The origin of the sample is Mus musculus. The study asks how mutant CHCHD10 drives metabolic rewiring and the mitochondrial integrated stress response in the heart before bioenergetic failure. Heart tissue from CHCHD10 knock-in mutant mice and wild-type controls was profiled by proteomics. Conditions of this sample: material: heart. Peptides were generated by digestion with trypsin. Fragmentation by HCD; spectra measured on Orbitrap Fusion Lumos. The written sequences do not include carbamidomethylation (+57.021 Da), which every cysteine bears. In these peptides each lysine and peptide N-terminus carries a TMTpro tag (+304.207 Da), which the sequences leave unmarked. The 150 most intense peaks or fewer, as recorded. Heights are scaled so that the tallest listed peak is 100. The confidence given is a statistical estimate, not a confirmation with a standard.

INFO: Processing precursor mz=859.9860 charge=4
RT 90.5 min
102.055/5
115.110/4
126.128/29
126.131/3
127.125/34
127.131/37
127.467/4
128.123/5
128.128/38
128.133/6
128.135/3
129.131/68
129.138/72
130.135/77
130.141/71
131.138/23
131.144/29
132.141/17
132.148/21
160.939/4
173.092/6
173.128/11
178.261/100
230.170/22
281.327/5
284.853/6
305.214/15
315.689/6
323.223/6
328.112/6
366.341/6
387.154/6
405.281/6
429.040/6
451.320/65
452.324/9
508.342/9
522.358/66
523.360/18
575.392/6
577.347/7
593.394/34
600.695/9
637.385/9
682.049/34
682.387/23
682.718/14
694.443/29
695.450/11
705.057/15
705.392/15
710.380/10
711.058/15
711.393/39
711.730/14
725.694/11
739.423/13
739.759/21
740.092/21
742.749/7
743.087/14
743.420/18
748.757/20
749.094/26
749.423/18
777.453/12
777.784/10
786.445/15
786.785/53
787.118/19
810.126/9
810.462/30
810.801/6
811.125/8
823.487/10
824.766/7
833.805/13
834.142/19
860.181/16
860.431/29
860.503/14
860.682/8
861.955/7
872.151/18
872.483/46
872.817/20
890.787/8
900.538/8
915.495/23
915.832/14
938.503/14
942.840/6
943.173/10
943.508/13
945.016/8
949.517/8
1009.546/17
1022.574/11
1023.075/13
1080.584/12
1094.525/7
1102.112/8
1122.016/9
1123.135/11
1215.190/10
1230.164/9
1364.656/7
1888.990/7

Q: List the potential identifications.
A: DRVLEELHKAEDSLLAADETAAK (prob. 99%)

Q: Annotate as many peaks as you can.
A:
102.055,immonium E
126.128,reporter
126.131,reporter
127.125,reporter
127.131,reporter
128.123,reporter
128.128,reporter
128.133,reporter
128.135,reporter
129.131,reporter
129.138,reporter
130.135,reporter
130.141,reporter
131.138,reporter
131.144,reporter
132.141,reporter
132.148,reporter
305.214,whole tag
387.154,internal-AADE
451.320,y1
452.324,y1 13C
522.358,y2
523.360,y2 13C
593.394,y3
600.695,b10+++
682.049,b12+++
682.387,b12+++ 13C
682.718,b12+++ 13C2
694.443,y4
695.450,y4 13C
711.058,b13+++
748.757,b14+++
749.094,b14+++ 13C
749.423,b14+++ 13C2
786.445,b15+++
810.126,b16+++
823.487,y5
833.805,b17+++
834.142,b17+++ 13C
872.151,b18+++
872.483,b18+++ 13C
872.817,b18+++ 13C2
900.538,b10++
938.503,y6
1009.546,y7
1022.574,b12++
1023.075,b12++ 13C
1080.584,y8

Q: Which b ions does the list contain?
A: b10, b12, b13, b14, b15, b16, b17 and b18.